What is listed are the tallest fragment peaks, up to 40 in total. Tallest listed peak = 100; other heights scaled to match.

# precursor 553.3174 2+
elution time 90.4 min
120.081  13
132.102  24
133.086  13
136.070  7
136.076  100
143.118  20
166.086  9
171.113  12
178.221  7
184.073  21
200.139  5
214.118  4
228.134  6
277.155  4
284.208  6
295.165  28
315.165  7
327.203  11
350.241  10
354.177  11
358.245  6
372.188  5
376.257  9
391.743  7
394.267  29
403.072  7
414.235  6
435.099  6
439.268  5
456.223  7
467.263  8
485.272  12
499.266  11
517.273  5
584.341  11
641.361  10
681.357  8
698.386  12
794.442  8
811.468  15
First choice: AVNSLVNLYL
ID confidence: 0.99
Modifications: none | Theoretical neutral mass: 1104.6179 Da | Intensity explained: 63% | Source protein: Ferritin light chain (FTL, P02792) | Location: 16-25
Peak labels: 136.076 (immonium Y) | 295.165 (y2) | 132.102 (y1) | 143.118 (a2) | 811.468 (b8) | 171.113 (b2) | 485.272 (b5) | 698.386 (b7) | 584.341 (b6) | 354.177 (b4-H2O) | 327.203 (internal LVN) | 467.263 (b5-H2O) | 794.442 (b8-NH3) | 681.357 (b7-NH3) | 315.165 (internal NSL) | 414.235 (internal VNSL) | 228.134 (internal NL) | 200.139 (internal NL-CO) | 372.188 (b4) | 277.155 (y2-H2O) | 214.118 (internal VN)

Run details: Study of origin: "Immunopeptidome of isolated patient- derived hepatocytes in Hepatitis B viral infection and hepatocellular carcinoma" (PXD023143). The specimen is from Homo sapiens. Sample conditions: extract: HLA-I bound peptides (immunoprecipitation). Measurement was carried out with no protease digestion. Run on Orbitrap Fusion Lumos, fragmented with HCD.